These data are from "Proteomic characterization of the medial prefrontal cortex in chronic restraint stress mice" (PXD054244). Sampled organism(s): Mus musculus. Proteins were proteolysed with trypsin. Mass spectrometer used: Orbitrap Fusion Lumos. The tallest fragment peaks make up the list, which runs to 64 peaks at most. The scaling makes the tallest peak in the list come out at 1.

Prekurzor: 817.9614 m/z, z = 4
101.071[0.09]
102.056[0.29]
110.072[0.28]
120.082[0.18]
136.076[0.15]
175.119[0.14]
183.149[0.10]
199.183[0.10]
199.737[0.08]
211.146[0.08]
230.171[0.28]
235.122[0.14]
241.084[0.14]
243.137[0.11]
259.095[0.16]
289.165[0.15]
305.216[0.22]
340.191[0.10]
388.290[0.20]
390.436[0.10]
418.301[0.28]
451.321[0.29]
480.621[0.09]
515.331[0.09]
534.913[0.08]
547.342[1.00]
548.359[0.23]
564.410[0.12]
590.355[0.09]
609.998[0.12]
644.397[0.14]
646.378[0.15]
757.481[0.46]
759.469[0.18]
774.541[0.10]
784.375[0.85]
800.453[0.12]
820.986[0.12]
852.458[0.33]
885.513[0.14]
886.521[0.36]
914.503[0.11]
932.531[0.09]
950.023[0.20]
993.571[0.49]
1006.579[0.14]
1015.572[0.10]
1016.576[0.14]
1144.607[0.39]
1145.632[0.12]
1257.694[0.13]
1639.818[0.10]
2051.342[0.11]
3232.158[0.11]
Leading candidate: [+304.2071]-LEPLEEEIIEENTK[+304.2071]PHIMLVQR [secure]
Mods: a TMTpro tag on the N-terminus and a TMTpro tag on K14
Precursor error: +4.0 ppm
Intensity explained: 59%
Backbone bonds with an ion: 16 of 21
Residues whose order the peaks leave open: N12-K14, P15-H16, L19-Q21
Ion assignments:
m/z 547.342: b2
m/z 993.571: y8
m/z 757.481: b4
m/z 1144.607: b7
m/z 886.521: b5
m/z 102.056: immonium E
m/z 110.072: immonium H
m/z 418.301: b1
m/z 305.216: whole tag
m/z 950.023: y13^2
m/z 759.469: y6
m/z 259.095: internal-EE
m/z 646.378: y5
m/z 175.119: y1
m/z 235.122: internal-PH
m/z 644.397: b3
m/z 885.513: y12^2
m/z 1006.579: y14^2
m/z 241.084: internal-EE-H2O
m/z 1257.694: b8
m/z 820.986: y11^2
m/z 243.137: internal-LE
m/z 1015.572: b6
m/z 340.191: internal-EPL
m/z 183.149: internal-PL-CO
m/z 101.071: immonium Q
m/z 515.331: y4
m/z 211.146: internal-PL